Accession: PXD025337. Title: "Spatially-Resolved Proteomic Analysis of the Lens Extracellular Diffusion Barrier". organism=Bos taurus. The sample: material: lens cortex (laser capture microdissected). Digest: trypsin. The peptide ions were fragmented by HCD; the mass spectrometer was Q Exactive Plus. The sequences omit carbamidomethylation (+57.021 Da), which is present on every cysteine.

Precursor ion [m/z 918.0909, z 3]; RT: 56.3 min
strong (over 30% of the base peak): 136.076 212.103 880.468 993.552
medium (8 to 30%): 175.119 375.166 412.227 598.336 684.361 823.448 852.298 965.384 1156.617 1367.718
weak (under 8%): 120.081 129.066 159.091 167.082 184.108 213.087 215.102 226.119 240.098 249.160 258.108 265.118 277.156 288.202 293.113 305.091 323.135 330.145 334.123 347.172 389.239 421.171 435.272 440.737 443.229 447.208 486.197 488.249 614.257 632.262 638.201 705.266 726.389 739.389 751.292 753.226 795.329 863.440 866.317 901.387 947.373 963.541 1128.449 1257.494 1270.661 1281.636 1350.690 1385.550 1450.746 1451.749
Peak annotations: [(120.081, "imm(F)"), (136.076, "imm(Y)"), (159.091, "imm(W)"), (175.119, "y1"), (184.108, "int(PN-CO)"), (212.103, "int(PN)"), (215.102, "b2"), (226.119, "int(QP)"), (240.098, "int(EQ-H2O)"), (249.160, "int(IY-CO)"), (258.108, "int(EQ)"), (265.118, "int(YE-CO)"), (277.156, "int(IY)"), (288.202, "y2"), (293.113, "int(YE)"), (305.091, "int(SGC)"), (334.123, "int(WM(+15.99))"), (375.166, "int(PNY)"), (412.227, "y6++"), (421.171, "int(YEQ)"), (435.272, "y3"), (440.737, "y7++"), (447.208, "int(WM(+15.99)I)"), (488.249, "int(PNYL)"), (598.336, "y4"), (684.361, "y11++"), (705.266, "b6"), (726.389, "y5"), (823.448, "y6"), (852.298, "b7"), (863.440, "y7-NH3"), (880.468, "y7"), (901.387, "b8-CH4SO"), (947.373, "b8-H2O"), (965.384, "b8"), (993.552, "y8"), (1128.449, "b9"), (1156.617, "y9"), (1257.494, "b10"), (1270.661, "y10"), (1350.690, "y11-NH3"), (1367.718, "y11"), (1385.550, "b11")]
First choice: VDSGCWM(+15.99)IYEQPNYLGPQYFLR (confidence 99%)
Theoretical neutral mass: 2751.2461 Da; Precursor error: +1.7 ppm; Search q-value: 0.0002; From protein: Gamma-crystallin D (CRYGD, P08209); Position in protein: 38-59; Neutral mass: 2751.251 Da